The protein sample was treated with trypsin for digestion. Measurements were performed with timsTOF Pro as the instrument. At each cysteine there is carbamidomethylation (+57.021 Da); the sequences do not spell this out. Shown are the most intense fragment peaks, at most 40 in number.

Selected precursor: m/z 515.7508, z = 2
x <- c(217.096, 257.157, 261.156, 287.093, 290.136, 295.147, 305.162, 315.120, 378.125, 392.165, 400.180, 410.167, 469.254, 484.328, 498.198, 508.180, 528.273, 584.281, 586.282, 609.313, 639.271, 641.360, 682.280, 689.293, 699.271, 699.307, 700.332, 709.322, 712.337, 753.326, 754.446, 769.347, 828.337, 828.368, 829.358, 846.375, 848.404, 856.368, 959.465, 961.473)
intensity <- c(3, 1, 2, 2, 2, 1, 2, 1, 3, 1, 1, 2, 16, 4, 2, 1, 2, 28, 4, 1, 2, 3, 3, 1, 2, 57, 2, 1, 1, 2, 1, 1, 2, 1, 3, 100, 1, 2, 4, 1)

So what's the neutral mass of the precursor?
The value is 1029.487 Da, the product of (m/z − 1.00728) and 2.

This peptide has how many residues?
It contains 8 residues.

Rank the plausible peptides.
1. ALFDDFFR (0.99)

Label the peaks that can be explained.
mz,ion
261.156,internal LF
305.162,y2-NH3
410.167,internal DFF
469.254,y3
584.281,y4
682.280,y5-NH3
699.307,y5
709.322,b6
828.368,y6-H2O
846.375,y6
959.465,y7

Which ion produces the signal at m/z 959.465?
m/z 959.465 = y7; the last 7 residues (LFDDFFR), charge 1+.

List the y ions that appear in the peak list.
y3, y4, y5, y6 and y7.